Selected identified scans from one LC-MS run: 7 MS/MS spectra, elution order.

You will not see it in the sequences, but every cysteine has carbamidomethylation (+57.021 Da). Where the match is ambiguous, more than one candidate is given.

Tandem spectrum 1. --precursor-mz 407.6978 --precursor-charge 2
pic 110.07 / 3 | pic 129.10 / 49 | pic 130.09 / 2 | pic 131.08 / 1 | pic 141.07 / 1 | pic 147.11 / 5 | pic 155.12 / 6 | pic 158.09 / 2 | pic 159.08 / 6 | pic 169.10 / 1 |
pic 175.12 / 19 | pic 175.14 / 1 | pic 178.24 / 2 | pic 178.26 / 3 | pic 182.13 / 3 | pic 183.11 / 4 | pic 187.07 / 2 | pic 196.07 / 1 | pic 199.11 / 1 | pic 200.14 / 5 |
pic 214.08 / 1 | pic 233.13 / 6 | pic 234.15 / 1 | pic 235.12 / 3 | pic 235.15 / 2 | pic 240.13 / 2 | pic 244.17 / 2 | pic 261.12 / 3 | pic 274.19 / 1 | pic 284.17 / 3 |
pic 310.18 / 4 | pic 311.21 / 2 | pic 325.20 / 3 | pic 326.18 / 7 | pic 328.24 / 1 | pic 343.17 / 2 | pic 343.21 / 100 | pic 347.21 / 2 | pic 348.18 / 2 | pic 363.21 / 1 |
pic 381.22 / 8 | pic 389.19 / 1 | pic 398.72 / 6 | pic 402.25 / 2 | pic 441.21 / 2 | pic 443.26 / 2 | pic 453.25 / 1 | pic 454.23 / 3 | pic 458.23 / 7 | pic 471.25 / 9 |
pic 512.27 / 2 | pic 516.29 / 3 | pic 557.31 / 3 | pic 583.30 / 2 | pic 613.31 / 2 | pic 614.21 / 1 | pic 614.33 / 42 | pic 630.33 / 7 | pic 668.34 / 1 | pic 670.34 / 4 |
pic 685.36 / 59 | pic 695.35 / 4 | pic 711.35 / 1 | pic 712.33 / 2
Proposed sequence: GSSAMPHK 0.90
Monoisotopic mass: 813.3803 Da
Precursor mass error: +0.9 ppm
Matched intensity: 18%
What each peak is:
m/z 147.11: y1+
m/z 284.17: y2+
m/z 381.22: y3+
m/z 512.27: y4+
m/z 583.30: y5+
m/z 670.34: y6+
m/z 129.10: y1-H2O+
m/z 130.09: y1-NH3+
m/z 363.21: y3-H2O+
m/z 214.08: b3-H2O+
m/z 110.07: immonium H
Further peaks fit a co-eluting peptide: KAGVDPAR, charge 2, m/z 407.23; its peaks: y1+ 175.12, b2+ 200.14, y3+ 343.21, y4+ 458.23, b5+ 471.25, y5+ 557.31, y6+ 614.33, y7+ 685.36

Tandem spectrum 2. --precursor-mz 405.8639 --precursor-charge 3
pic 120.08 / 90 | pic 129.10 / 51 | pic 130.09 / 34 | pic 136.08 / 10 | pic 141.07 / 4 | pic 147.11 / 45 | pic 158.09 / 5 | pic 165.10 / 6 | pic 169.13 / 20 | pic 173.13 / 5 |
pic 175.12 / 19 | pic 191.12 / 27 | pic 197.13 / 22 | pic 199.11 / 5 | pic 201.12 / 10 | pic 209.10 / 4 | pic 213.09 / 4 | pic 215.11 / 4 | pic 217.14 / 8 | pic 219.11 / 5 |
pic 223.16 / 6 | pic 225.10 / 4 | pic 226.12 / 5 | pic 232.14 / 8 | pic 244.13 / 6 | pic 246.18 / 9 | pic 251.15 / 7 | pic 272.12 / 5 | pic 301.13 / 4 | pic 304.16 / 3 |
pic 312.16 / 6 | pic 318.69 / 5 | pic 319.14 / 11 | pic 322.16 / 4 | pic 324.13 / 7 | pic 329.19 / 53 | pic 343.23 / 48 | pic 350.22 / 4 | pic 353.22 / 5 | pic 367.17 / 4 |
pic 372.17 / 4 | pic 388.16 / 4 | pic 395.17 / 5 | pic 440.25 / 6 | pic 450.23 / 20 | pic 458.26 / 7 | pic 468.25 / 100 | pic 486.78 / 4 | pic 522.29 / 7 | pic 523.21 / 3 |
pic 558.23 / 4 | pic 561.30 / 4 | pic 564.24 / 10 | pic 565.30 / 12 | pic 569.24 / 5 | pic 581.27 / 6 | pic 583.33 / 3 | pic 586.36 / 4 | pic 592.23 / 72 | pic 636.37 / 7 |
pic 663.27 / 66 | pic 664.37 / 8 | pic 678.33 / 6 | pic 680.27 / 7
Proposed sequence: ADAHYLTDPGR 0.90
Monoisotopic mass: 1214.5680 Da
Precursor mass error: +1.5 ppm
Matched intensity: 12%
What each peak is:
m/z 175.12: y1+
m/z 232.14: y2+
m/z 329.19: y3+
m/z 165.10: y3++
m/z 395.17: b4+
m/z 558.23: b5+
m/z 158.09: y1-NH3+
m/z 215.11: y2-NH3+
m/z 312.16: y3-NH3+
m/z 136.08: immonium Y

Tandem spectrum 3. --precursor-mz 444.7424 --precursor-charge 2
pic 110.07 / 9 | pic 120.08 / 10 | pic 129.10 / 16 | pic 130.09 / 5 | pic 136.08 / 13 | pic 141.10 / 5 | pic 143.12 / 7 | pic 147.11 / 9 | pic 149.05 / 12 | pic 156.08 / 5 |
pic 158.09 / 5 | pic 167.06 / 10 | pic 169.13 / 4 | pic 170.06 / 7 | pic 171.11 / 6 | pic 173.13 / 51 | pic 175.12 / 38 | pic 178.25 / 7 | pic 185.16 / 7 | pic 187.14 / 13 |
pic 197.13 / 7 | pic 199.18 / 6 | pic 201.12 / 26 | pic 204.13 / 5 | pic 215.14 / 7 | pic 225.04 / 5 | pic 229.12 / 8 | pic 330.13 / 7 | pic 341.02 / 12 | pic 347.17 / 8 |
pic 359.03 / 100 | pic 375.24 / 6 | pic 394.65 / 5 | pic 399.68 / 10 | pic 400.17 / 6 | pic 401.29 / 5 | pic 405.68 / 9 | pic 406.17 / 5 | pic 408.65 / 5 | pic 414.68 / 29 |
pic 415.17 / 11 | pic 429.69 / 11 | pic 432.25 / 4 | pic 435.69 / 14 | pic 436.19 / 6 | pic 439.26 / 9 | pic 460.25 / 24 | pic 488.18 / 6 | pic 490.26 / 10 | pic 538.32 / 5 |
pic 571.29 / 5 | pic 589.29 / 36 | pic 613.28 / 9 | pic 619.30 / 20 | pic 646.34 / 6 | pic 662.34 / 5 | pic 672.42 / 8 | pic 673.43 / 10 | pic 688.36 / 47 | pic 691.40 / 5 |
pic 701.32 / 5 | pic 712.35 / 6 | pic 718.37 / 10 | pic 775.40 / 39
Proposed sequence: LGVEDISR 0.99
Monoisotopic mass: 887.4712 Da
Precursor mass error: -1.1 ppm
Matched intensity: 17%
What each peak is:
m/z 175.12: y1+
m/z 375.24: y3+
m/z 490.26: y4+
m/z 619.30: y5+
m/z 718.37: y6+
m/z 775.40: y7+
m/z 171.11: b2+
m/z 158.09: y1-NH3+
m/z 143.12: a2+

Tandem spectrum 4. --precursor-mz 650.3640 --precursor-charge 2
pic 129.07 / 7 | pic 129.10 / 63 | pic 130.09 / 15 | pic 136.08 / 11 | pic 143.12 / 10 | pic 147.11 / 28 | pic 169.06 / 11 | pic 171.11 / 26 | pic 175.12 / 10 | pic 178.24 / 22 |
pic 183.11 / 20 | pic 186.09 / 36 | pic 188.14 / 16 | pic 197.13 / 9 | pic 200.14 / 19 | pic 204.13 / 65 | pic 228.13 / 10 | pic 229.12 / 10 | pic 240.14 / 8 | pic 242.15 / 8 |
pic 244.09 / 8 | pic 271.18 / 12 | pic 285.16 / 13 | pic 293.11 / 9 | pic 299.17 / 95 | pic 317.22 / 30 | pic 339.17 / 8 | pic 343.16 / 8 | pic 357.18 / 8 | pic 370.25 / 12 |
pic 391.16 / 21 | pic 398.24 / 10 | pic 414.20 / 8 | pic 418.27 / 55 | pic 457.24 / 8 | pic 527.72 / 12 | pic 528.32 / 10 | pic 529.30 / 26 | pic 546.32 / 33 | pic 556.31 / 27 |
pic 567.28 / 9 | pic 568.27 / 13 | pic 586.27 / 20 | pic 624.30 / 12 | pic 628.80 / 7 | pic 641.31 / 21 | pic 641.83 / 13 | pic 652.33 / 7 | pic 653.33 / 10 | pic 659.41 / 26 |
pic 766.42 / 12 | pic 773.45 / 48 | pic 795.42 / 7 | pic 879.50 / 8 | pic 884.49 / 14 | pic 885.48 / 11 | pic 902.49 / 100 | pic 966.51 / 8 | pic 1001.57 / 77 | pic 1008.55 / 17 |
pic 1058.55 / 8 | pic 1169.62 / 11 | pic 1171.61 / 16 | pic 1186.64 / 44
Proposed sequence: IGQVENIQTLGK 0.90
Monoisotopic mass: 1298.7194 Da
Precursor mass error: -4.6 ppm
Matched intensity: 74%
Protein: Malonyl CoA-acyl carrier protein transacylase (Moth_0947, Q2RJX6)
Location: 292-303
What each peak is:
m/z 147.11: y1+
m/z 204.13: y2+
m/z 317.22: y3+
m/z 418.27: y4+
m/z 546.32: y5+
m/z 659.41: y6+
m/z 773.45: y7+
m/z 902.49: y8+
m/z 1001.57: y9+
m/z 1186.64: y11+
m/z 171.11: b2+
m/z 299.17: b3+
m/z 398.24: b4+
m/z 129.10: y1-H2O+
m/z 130.09: y1-NH3+
m/z 528.32: y5-H2O+
m/z 529.30: y5-NH3+
m/z 884.49: y8-H2O+
m/z 556.31: y10-H2O++
m/z 1169.62: y11-NH3+
m/z 624.30: b6-NH3+
m/z 143.12: a2+
m/z 271.18: a3+
m/z 370.25: a4+
m/z 186.09: internal GQ
m/z 200.14: internal QV-CO
m/z 228.13: internal QV
m/z 229.12: internal VE
m/z 242.15: internal IQ
m/z 244.09: internal EN
m/z 285.16: internal GQV
m/z 339.17: internal QVE-H2O
m/z 343.16: internal VEN
m/z 357.18: internal QVE
m/z 414.20: internal GQVE
m/z 457.24: internal NIQT

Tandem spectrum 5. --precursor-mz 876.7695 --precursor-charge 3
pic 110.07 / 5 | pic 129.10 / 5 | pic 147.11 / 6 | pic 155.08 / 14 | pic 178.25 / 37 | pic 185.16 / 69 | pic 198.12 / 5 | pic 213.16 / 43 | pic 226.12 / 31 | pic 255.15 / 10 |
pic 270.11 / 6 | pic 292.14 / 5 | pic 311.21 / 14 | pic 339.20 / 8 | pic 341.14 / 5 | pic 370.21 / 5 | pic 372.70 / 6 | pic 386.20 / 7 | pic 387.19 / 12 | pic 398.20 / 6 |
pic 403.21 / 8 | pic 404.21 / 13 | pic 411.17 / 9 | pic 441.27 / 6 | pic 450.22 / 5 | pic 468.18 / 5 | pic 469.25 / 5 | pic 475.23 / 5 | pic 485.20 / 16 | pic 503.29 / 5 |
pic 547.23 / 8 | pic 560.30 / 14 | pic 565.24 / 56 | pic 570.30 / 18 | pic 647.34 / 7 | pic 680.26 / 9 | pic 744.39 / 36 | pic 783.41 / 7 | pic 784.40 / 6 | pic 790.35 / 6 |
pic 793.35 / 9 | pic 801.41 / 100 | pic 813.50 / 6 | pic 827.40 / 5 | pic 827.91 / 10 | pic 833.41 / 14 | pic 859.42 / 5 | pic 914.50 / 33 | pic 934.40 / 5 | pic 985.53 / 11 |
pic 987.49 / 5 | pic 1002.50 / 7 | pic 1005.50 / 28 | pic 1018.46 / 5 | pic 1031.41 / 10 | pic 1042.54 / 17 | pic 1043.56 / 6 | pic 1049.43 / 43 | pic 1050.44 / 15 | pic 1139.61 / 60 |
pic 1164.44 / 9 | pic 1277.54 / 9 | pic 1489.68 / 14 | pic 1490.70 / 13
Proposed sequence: IVIDPGHGTDPQGSDPGAIGPSGVQEK 0.99
Monoisotopic mass: 2627.2827 Da
Precursor mass error: +1.5 ppm
Matched intensity: 69%
What each peak is:
m/z 147.11: y1+
m/z 404.21: y3+
m/z 503.29: y4+
m/z 560.30: y5+
m/z 647.34: y6+
m/z 744.39: y7+
m/z 372.70: y7++
m/z 801.41: y8+
m/z 914.50: y9+
m/z 985.53: y10+
m/z 1042.54: y11+
m/z 1139.61: y12+
m/z 570.30: y12++
m/z 213.16: b2+
m/z 441.27: b4+
m/z 1005.50: b10+
m/z 1489.68: b15+
m/z 129.10: y1-H2O+
m/z 386.20: y3-H2O+
m/z 387.19: y3-NH3+
m/z 783.41: y8-H2O+
m/z 987.49: b10-H2O+
m/z 185.16: a2+
m/z 155.08: internal PG
m/z 198.12: internal PQ-CO
m/z 226.12: internal PQ
m/z 270.11: internal DPG
m/z 292.14: internal PGH
m/z 339.20: internal PGAI
m/z 341.14: internal DPQ
m/z 485.20: internal PQGSD
m/z 565.24: internal PGHGTD
m/z 110.07: immonium H

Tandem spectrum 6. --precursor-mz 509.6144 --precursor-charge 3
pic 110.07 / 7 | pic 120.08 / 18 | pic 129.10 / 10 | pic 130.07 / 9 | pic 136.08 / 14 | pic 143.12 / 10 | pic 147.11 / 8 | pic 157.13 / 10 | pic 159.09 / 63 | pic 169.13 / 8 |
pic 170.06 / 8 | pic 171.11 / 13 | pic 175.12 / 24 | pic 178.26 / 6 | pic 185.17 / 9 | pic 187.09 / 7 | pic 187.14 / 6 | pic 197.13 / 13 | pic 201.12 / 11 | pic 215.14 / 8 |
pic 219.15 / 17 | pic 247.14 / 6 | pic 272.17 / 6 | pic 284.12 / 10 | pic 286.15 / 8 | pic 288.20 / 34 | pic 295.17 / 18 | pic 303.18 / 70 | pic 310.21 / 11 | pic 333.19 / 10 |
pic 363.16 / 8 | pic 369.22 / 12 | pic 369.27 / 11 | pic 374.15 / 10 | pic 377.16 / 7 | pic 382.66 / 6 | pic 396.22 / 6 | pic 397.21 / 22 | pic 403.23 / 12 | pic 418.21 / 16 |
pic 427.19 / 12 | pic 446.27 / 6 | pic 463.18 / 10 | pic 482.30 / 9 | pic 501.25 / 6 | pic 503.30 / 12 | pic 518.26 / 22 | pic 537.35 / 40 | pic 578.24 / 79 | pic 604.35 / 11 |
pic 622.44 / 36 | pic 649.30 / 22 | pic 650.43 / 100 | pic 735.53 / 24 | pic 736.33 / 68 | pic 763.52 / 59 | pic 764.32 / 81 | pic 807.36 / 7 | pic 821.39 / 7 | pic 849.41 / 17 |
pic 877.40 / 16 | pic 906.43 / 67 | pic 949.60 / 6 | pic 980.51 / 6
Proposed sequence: VLRPAILWCDQR 0.99
Monoisotopic mass: 1525.8188 Da
Precursor mass error: +1.7 ppm
Matched intensity: 50%
Protein: Xylulose kinase (xylB, Q2RGW8)
Location: 93-104
What each peak is:
m/z 175.12: y1+
m/z 303.18: y2+
m/z 418.21: y3+
m/z 578.24: y4+
m/z 764.32: y5+
m/z 382.66: y5++
m/z 877.40: y6+
m/z 537.35: b5+
m/z 650.43: b6+
m/z 763.52: b7+
m/z 949.60: b8+
m/z 286.15: y2-NH3+
m/z 374.15: y5-NH3++
m/z 185.17: a2+
m/z 622.44: a6+
m/z 735.53: a7+
m/z 159.09: immonium W
Further peaks fit a co-eluting peptide: IGLSMDDLR, charge 2, m/z 510.26; its peaks: b2+ 171.11, y2+ 288.20, y3+ 403.23, y4+ 518.26, y5+ 649.30, y6+ 736.33, y7+ 849.41, y8+ 906.43

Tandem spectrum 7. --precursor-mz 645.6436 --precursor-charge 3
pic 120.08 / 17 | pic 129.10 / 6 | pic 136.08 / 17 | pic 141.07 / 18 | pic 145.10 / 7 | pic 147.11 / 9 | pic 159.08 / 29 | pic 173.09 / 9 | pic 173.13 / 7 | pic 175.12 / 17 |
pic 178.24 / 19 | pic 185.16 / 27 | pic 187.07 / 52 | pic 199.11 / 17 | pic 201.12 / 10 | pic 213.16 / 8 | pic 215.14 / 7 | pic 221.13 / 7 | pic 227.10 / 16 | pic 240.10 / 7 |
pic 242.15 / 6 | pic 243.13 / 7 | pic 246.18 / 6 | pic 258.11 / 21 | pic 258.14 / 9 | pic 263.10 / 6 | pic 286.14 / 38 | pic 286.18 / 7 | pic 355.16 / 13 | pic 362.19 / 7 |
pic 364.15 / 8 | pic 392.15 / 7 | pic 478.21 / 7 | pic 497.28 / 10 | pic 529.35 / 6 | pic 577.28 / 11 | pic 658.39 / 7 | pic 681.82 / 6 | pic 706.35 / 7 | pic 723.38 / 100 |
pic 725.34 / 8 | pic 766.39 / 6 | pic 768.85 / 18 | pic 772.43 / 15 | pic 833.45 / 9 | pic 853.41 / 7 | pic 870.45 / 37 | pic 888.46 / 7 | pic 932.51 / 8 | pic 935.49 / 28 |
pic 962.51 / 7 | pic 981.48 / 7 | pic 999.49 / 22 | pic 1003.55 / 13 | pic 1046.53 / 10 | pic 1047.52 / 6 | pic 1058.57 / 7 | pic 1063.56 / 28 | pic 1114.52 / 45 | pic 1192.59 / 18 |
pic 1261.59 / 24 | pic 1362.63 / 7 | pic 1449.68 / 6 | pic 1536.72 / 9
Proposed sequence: GEVISSTFDEFPENHVK 0.99
Monoisotopic mass: 1933.9058 Da
Precursor mass error: +1.7 ppm
Matched intensity: 63%
Protein: Transcription termination factor Rho (rho, Q2RFV5)
Location: 230-246
What each peak is:
m/z 147.11: y1+
m/z 246.18: y2+
m/z 497.28: y4+
m/z 723.38: y6+
m/z 362.19: y6++
m/z 870.45: y7+
m/z 999.49: y8+
m/z 1114.52: y9+
m/z 1261.59: y10+
m/z 1362.63: y11+
m/z 681.82: y11++
m/z 1449.68: y12+
m/z 725.34: y12++
m/z 768.85: y13++
m/z 187.07: b2+
m/z 286.14: b3+
m/z 129.10: y1-H2O+
m/z 706.35: y6-NH3+
m/z 981.48: y8-H2O+
m/z 159.08: a2+
m/z 258.14: a3+
m/z 173.13: internal IS-CO
m/z 185.16: internal VI-CO
m/z 199.11: internal PE-CO
m/z 201.12: internal IS
m/z 213.16: internal VI
m/z 227.10: internal PE
m/z 263.10: internal FD
m/z 364.15: internal TFD
m/z 392.15: internal FDE
m/z 478.21: internal PENH
m/z 577.28: internal PENHV
m/z 120.08: immonium F

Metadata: This one is from Moorella thermoacetica ATCC 39073. Proteomics of the Moorella thermoacetica-CdS photosynthetic biohybrid system, aiming to clarify electron transport, CO2 fixation and energy production. Conditions of this sample: strain: ATCC 39073. The protease here was trypsin. Fragmentation by HCD; spectra measured on Orbitrap Fusion Lumos.